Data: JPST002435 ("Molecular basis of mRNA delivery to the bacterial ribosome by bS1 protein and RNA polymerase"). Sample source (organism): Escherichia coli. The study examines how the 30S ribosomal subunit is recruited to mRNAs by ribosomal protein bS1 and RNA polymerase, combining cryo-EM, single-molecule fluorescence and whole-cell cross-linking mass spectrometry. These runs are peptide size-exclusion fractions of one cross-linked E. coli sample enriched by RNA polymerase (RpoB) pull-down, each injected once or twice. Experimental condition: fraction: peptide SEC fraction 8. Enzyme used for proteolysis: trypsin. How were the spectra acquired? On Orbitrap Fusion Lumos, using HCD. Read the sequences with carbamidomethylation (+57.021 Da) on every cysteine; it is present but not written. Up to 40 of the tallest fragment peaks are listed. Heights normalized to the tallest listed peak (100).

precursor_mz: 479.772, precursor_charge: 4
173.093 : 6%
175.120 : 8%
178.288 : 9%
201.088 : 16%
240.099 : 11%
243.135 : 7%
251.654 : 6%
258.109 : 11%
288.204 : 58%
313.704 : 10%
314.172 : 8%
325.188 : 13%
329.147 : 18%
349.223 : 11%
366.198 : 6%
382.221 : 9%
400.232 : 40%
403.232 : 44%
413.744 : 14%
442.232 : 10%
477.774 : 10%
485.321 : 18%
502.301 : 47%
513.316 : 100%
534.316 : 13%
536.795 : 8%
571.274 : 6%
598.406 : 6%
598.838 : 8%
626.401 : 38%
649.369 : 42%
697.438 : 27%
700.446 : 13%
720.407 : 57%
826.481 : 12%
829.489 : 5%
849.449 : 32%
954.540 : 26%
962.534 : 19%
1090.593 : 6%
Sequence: RAATILAEQLEAFVDLR
ID confidence: 99%
Close rivals: none close
Modified residues: none
Theoretical neutral mass: 1915.0527 Da
Intensity explained: 95%
Backbone bonds with an ion: 13 of 16
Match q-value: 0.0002
Precursor neutral mass: 1915.059 Da
Stretches of unproven order: R1-T4
Marked peaks:
173.093 : 6% = internal AT
175.120 : 8% = y1
178.288 : 9% = unassigned
201.088 : 16% = internal AE
240.099 : 11% = internal EQ-18
243.135 : 7% = internal LE
251.654 : 6% = y4^2
258.109 : 11% = internal EQ
288.204 : 58% = y2
313.704 : 10% = b6^2
314.172 : 8% = internal LAE
325.188 : 13% = y5^2
329.147 : 18% = internal AEQ
349.223 : 11% = b7^2
366.198 : 6% = unassigned
382.221 : 9% = b4-18
400.232 : 40% = b4
403.232 : 44% = y3
413.744 : 14% = b8^2
442.232 : 10% = internal LAEQ
477.774 : 10% = b9^2
485.321 : 18% = a5
502.301 : 47% = y4
513.316 : 100% = b5
534.316 : 13% = b10^2
536.795 : 8% = y9-18^2
571.274 : 6% = unassigned
598.406 : 6% = a6
598.838 : 8% = b11^2
626.401 : 38% = b6
649.369 : 42% = y5
697.438 : 27% = b7
700.446 : 13% = unassigned
720.407 : 57% = y6
826.481 : 12% = b8
829.489 : 5% = unassigned
849.449 : 32% = y7
954.540 : 26% = b9
962.534 : 19% = y8
1090.593 : 6% = y9